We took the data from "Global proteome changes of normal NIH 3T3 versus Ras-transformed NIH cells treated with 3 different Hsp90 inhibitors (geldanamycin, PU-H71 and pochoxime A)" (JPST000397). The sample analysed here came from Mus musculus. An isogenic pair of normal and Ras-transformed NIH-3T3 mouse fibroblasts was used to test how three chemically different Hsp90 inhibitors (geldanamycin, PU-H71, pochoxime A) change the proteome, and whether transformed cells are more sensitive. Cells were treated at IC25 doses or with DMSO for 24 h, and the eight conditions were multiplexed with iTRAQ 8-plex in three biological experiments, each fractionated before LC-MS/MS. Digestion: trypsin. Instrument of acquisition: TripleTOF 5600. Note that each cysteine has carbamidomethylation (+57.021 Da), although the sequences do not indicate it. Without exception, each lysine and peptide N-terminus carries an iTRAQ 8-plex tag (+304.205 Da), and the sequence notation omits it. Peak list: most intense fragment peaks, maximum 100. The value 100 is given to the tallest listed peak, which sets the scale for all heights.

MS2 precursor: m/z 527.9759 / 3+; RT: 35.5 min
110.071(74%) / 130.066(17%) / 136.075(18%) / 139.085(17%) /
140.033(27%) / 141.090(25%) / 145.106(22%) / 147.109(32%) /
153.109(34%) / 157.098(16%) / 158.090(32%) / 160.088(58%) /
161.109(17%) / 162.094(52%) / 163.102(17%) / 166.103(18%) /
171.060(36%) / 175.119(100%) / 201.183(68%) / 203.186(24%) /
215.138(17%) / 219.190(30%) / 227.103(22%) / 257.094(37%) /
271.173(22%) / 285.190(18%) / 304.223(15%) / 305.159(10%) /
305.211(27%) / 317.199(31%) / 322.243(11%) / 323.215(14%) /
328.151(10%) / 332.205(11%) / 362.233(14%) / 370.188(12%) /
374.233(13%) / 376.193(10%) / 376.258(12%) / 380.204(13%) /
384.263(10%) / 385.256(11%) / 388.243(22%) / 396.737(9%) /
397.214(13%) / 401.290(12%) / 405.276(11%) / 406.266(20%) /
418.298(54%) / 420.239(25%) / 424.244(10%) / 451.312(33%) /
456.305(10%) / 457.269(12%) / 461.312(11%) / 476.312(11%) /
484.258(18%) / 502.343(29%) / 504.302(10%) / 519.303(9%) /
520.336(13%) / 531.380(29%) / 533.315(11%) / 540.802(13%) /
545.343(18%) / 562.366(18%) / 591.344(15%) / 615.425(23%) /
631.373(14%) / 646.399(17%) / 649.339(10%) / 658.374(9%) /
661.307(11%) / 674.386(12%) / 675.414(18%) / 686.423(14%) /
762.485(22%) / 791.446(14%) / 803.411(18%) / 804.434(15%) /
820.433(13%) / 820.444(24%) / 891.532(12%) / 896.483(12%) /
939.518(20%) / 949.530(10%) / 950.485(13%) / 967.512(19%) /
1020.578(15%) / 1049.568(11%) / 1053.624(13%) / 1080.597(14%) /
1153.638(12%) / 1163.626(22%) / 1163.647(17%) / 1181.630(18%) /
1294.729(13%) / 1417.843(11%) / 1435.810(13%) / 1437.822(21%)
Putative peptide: TREEFLTLIR
Conf.: 0.99
Mods: only the fixed ones | Error: -8.5 ppm | Bond coverage: 9 of 9 | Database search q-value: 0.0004 | Protein match: GTP cyclohydrolase 1 (Gch1, Q05915) | Position in protein: 231-240 | Species: Mus musculus | Stretches of unproven order: none
Fragment annotation:
158.090	y1-NH3
175.119	y1
271.173	y2-NH3
305.211	cleaved tag
384.263	y3-NH3
401.290	y3
406.266	b1
484.258	b5(2+)
502.343	y4
540.802	b6(2+)
545.343	b2-NH3
562.366	b2
615.425	y5
674.386	b3-NH3
762.485	y6
803.411	b4-NH3
820.444	b4
891.532	y7
939.518	a5
950.485	b5-NH3
967.512	b5
1020.578	y8
1080.597	b6
1163.626	b7-H2O
1181.630	b7
1294.729	b8